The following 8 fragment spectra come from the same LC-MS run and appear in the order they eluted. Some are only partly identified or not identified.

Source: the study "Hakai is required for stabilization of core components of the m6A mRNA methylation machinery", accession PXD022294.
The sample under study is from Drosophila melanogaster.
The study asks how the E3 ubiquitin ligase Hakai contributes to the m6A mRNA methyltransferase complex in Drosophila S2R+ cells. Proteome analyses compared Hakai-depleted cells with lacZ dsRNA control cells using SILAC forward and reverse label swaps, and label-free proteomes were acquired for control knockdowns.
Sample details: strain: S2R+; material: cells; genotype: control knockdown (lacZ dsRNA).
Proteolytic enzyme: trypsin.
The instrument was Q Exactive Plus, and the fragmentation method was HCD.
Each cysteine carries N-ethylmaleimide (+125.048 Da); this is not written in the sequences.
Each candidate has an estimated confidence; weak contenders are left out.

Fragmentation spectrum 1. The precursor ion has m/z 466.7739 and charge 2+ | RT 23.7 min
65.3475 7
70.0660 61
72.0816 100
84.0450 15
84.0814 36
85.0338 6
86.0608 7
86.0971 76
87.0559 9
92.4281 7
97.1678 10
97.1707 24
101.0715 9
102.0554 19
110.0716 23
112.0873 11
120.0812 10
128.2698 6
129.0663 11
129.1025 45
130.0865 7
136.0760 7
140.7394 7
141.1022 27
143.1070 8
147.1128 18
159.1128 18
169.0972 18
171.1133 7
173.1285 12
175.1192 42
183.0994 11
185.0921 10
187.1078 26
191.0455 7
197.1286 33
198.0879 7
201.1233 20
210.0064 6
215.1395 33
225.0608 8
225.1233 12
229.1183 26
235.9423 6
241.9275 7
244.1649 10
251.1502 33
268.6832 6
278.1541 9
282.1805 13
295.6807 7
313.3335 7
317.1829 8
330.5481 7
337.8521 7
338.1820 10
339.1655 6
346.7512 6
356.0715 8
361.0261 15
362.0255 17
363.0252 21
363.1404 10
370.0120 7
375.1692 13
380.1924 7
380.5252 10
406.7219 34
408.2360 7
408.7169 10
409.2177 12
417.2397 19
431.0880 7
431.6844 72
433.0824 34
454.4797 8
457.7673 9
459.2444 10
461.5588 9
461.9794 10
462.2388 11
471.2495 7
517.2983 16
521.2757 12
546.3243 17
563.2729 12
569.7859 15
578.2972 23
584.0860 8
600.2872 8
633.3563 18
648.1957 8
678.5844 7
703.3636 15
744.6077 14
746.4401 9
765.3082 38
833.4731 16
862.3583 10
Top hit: VSLSPSSKK (probable, 85%)
Matched intensity: 32% | Stretches of unproven order: P5-K8
Peaks accounted for:
70.0660	Imm-P
72.0816	Imm-V
84.0814	Imm-K-NH3
86.0971	Imm-L/I
129.1025	y1-H2O
130.0865	y1-NH3
147.1128	y1
159.1128	a2
169.0972	b2-H2O
187.1078	b2
282.1805	b3-H2O
317.1829	y6 2+
408.2360	y8-H2O 2+
417.2397	y8 2+
457.7673	prec-H2O 2+
546.3243	y5
633.3563	y6
746.4401	y7
833.4731	y8

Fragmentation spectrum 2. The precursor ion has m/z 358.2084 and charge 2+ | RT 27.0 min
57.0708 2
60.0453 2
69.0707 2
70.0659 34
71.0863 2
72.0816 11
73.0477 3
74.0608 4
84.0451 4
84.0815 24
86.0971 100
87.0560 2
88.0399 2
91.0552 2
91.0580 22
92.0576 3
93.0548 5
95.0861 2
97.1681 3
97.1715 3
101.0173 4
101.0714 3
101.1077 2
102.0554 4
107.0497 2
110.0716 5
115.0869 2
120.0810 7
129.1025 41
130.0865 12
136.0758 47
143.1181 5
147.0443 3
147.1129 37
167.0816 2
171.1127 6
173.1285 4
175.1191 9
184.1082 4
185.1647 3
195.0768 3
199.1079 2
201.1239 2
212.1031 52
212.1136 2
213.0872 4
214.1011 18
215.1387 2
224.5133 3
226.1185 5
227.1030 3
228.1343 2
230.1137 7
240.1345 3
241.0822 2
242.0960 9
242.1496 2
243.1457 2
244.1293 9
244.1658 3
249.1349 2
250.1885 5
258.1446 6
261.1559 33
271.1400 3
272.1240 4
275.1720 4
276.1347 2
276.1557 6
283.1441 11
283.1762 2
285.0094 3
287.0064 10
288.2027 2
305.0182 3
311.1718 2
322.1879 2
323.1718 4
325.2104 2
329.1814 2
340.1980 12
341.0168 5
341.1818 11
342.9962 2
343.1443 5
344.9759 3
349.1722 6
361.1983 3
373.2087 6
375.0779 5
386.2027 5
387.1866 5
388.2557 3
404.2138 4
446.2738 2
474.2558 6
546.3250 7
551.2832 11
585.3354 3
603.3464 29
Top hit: no confident match

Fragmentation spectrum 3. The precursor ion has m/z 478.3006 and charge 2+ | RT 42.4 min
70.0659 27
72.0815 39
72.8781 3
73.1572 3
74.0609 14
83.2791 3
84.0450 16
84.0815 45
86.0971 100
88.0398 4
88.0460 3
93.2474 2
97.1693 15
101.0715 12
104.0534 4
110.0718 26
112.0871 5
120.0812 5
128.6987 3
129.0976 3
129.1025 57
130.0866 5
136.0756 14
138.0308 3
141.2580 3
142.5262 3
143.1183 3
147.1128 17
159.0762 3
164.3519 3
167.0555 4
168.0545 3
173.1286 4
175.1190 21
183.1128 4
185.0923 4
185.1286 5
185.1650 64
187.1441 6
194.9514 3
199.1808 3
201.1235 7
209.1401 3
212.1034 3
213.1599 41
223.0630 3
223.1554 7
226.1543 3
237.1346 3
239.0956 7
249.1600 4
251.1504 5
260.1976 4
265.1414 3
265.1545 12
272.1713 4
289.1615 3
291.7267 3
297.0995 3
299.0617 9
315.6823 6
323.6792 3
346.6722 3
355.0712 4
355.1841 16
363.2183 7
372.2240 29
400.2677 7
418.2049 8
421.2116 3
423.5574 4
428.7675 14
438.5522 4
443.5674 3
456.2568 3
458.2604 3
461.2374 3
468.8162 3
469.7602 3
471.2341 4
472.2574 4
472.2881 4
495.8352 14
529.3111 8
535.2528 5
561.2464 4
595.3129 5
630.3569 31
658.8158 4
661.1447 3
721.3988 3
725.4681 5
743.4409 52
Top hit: VIITEKPR (confident, 98%)
Matched intensity: 55% | Stretches of unproven order: none
Peaks accounted for:
70.0659	Imm-P
72.0815	Imm-V
74.0609	Imm-T
84.0450	Imm-E-H2O
84.0815	Imm-K-NH3
86.0971	Imm-L/I
112.0871	Imm-R-NH3
175.1190	y1
185.1650	a2
213.1599	b2
226.1543	KP internal
272.1713	y2
315.6823	y5 2+
363.2183	y6-H2O 2+
372.2240	y6 2+
400.2677	y3
428.7675	y7 2+
529.3111	y4
630.3569	y5
743.4409	y6

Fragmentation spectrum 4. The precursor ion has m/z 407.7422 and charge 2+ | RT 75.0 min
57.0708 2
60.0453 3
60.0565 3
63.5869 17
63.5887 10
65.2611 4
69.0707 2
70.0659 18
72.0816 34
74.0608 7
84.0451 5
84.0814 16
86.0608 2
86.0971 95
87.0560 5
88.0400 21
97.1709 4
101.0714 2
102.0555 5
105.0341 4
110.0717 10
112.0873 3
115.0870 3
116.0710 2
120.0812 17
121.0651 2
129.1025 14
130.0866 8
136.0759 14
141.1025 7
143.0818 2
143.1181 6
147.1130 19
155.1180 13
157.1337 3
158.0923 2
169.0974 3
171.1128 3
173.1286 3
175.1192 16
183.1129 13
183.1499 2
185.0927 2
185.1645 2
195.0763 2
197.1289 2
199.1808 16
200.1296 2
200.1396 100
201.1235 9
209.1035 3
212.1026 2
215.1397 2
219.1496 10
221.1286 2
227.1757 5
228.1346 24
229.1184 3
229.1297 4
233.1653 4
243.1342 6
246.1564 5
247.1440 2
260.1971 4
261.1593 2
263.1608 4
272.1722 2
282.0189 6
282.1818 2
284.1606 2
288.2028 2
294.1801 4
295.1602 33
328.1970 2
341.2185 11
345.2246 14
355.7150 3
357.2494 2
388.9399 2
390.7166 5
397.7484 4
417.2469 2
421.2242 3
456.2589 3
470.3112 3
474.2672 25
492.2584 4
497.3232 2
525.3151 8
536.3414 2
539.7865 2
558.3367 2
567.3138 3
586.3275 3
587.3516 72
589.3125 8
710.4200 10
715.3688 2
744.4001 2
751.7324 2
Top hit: NIIEVAR (likely, 80%)
Peaks accounted for:
72.0816	Imm-V
84.0451	Imm-E-H2O
86.0971	Imm-L/I
87.0560	a1
102.0555	Imm-E
112.0873	Imm-R-NH3
143.1181	VA-CO internal
158.0923	y1-NH3
171.1128	VA internal
175.1192	y1
199.1808	II-CO internal
200.1396	a2
201.1235	EV-CO internal
215.1397	IE-CO internal
227.1757	II internal
228.1346	b2
229.1184	EV internal
229.1297	y2-NH3
243.1342	IE internal
246.1564	y2
294.1801	y5 2+
328.1970	y3-NH3
341.2185	b3
345.2246	y3
456.2589	y4-H2O
474.2672	y4
587.3516	y5

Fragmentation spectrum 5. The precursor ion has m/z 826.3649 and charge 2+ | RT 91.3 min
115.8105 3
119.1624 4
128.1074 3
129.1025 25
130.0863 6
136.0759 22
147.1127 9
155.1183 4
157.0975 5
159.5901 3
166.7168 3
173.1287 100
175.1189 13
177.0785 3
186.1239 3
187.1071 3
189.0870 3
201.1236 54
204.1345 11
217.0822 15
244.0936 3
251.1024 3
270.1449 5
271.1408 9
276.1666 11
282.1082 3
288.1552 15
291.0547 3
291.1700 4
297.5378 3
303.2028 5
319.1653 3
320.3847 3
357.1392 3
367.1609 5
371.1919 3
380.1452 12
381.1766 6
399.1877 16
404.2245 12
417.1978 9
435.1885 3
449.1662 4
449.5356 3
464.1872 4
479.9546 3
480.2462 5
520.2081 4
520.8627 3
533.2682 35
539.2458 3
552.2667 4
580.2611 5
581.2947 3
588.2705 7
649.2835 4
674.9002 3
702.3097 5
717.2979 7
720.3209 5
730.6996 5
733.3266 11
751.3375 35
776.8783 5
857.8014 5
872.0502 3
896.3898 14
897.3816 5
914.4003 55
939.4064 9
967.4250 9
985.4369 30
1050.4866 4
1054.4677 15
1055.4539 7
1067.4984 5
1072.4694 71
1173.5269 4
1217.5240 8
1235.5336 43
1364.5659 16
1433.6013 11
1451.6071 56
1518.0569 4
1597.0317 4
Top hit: no reliable match

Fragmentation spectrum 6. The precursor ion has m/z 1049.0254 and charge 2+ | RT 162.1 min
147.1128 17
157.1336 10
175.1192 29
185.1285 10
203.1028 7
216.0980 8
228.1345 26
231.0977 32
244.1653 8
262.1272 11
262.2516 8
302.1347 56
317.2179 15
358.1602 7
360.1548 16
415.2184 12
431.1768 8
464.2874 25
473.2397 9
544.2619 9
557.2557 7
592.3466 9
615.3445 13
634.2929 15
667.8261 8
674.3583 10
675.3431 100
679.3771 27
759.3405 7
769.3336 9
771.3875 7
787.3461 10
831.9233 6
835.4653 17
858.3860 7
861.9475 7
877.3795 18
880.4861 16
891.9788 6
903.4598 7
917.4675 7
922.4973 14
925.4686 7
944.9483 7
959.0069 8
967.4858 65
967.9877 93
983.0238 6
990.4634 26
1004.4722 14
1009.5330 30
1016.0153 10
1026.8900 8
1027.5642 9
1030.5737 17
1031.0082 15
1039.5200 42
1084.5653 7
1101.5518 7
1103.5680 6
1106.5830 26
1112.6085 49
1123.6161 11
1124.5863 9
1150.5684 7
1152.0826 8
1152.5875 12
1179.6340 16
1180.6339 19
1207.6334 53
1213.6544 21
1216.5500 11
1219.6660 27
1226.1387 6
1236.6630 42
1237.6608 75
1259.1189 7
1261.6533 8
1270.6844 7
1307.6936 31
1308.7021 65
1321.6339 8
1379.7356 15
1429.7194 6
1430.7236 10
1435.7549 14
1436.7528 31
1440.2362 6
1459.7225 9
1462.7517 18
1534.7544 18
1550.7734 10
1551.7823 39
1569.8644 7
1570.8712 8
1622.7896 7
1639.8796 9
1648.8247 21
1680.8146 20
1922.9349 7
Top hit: no peptide assigned

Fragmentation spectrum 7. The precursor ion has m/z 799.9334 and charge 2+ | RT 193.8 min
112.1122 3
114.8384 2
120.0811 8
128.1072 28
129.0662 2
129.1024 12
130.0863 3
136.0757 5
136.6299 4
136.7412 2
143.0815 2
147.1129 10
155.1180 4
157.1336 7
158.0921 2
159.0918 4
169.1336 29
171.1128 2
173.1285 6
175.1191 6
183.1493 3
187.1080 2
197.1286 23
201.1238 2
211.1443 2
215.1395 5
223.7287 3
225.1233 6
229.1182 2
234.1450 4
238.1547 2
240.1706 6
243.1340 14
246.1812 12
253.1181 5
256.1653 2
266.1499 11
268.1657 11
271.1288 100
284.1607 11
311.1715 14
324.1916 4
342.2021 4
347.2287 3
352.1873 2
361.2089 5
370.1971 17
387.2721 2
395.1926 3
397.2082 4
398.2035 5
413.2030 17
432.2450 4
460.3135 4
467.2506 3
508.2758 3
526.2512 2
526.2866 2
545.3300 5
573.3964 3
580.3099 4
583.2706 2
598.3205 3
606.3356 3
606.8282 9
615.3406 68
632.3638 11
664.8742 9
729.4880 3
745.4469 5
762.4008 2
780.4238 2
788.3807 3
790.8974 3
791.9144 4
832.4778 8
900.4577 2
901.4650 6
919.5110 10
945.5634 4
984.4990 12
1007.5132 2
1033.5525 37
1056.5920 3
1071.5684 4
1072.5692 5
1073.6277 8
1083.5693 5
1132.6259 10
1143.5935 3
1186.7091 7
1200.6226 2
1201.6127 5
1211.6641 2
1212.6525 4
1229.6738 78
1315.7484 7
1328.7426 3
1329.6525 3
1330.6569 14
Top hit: unidentified

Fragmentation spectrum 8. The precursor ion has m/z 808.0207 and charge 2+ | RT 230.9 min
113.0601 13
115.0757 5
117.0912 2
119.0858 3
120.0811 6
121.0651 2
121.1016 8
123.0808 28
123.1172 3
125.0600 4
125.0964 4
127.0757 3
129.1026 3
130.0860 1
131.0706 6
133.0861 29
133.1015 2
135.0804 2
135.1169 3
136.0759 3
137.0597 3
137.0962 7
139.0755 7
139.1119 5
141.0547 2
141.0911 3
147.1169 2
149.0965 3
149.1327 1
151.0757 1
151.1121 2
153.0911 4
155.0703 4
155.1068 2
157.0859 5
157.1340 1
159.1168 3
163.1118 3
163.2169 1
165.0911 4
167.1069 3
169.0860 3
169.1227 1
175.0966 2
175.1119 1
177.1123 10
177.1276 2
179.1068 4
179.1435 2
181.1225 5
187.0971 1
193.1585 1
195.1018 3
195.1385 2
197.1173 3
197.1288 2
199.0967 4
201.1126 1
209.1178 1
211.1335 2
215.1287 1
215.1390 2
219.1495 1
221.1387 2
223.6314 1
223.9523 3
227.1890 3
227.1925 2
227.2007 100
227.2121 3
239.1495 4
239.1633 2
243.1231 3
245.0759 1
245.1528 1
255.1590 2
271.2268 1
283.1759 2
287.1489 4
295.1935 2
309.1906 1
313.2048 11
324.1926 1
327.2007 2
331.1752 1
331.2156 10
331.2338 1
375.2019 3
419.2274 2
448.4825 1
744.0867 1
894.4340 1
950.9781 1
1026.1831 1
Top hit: unidentified